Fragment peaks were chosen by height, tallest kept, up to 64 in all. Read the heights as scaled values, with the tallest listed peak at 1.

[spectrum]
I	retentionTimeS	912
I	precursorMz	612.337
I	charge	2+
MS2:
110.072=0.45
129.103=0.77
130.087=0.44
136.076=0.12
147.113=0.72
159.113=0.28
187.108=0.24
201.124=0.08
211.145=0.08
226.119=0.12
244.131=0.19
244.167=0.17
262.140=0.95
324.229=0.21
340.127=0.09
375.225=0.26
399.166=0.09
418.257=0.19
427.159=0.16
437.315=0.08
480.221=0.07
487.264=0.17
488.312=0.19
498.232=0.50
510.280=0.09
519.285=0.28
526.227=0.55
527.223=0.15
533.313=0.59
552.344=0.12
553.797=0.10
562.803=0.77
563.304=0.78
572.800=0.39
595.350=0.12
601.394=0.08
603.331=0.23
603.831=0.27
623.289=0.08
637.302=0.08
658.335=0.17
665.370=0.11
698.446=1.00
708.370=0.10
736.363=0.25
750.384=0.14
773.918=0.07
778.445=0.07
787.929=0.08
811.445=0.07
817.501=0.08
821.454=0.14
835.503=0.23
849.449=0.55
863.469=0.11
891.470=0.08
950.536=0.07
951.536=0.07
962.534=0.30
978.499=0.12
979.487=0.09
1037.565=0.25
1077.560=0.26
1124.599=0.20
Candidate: VSSDHPILIDK
ID confidence: very high, 99%
Lower-ranked matches: none in contention
Matched intensity: 79%
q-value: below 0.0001
Organism: Methanococcus maripaludis
Neutral mass: 1222.659 Da
Residues the ladder does not order: none
Explained peaks:
698.446 → y_6
262.140 → y_2
563.304 → y_10^2+i
562.803 → y_10^2
129.103 → y_1-H2O
147.113 → y_1
526.227 → b_5
849.449 → b_8
498.232 → a_5
110.072 → Imm-H
130.087 → y_1-NH3
962.534 → b_9
159.113 → a_2
519.285 → y_9^2
603.831 → parent-H2O^2+i
375.225 → y_3
1077.560 → b_10
1037.565 → y_9
736.363 → b_7
187.108 → b_2
603.331 → parent-H2O^2
835.503 → y_7
324.229 → int(PIL)
1124.599 → y_10
244.131 → y_2-H2O
418.257 → y_7^2
488.312 → y_4
427.159 → int(SSDH)
821.454 → a_8
552.344 → int(PILID)
553.797 → y_10-H2O^2
708.370 → a_7
510.280 → y_9-H2O^2
340.127 → int(SDH)
817.501 → y_7-H2O
601.394 → y_5
211.145 → int(PI)
437.315 → int(PILI)
951.536 → y_8+i
950.536 → y_8

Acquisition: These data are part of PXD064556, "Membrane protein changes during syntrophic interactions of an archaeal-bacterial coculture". The study's record names Nitratidesulfovibrio vulgaris str. Hildenborough and Methanococcus maripaludis S2. Sample conditions: treatment: monoculture; material: whole cells; medium: CCMA medium, anaerobic, 37 °C; time: stationary phase. Proteins were digested with trypsin. For these measurements the instrument was Orbitrap Exploris 480 and fragmentation was done by HCD.